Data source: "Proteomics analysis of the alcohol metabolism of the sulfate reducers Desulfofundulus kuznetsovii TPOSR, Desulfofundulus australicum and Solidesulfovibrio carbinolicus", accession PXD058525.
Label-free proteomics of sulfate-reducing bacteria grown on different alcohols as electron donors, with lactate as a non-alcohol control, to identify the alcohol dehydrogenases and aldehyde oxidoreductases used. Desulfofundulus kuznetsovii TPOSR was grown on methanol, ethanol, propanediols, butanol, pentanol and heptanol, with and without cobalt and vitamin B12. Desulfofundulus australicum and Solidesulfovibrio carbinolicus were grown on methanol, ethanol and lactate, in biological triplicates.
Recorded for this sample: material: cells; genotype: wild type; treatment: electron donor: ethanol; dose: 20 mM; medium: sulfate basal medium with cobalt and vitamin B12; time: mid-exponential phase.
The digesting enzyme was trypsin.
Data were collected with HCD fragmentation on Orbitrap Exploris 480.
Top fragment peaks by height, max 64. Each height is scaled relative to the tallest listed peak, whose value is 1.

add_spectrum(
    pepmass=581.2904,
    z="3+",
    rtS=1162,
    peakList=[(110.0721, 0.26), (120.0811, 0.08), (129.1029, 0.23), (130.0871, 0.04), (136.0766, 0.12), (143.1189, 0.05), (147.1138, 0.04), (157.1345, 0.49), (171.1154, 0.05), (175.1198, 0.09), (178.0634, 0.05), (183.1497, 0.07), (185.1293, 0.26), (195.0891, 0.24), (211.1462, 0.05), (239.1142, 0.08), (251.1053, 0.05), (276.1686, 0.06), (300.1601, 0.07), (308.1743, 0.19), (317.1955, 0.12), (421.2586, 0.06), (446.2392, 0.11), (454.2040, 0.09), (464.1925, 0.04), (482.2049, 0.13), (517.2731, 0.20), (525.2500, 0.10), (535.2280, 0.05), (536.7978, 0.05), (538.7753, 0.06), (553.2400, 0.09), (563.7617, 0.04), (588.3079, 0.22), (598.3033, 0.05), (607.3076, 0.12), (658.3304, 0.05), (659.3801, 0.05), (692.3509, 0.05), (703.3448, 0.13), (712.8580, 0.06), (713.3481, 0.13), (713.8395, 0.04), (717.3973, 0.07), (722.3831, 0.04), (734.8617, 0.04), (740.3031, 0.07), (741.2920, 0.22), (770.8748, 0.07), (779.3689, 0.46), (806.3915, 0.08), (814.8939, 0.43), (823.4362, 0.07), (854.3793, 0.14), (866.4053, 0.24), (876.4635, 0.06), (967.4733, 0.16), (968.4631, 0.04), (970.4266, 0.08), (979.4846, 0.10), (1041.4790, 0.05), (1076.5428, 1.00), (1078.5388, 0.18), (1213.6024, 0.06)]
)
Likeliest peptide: LADQTHPLYDAAEAAR - 99%
Molecular formula: C75H116N22O26; Matched intensity: 62%; Cleavages seen: 13 of 15; Source protein: Phosphodiesterase (C3Y92_10625, A0A4P6HKF9); Position in protein: 357-372; Precursor neutral mass: 1740.849 Da; Residues the ladder does not order: Q4-T5
Fragment assignments: 110.07 -> H immonium, 136.08 -> Y immonium, 157.13 -> a2, 175.12 -> y1, 183.15 -> int(PL-CO), 185.13 -> b2, 211.15 -> int(PL), 239.11 -> int(TH), 300.16 -> b3, 317.20 -> y3, 446.24 -> y4, 482.20 -> int(DQTH), 517.27 -> y5, 538.78 -> y10²⁺, 588.31 -> y6, 598.30 -> y11-H2O²⁺, 607.31 -> y11²⁺, 703.34 -> y7, 712.86 -> y13-H2O²⁺, 713.35 -> b13²⁺, 779.37 -> y14²⁺, 814.89 -> y15²⁺, 866.41 -> y8, 876.46 -> b8, 979.48 -> y9, 1076.54 -> y10, 1213.60 -> y11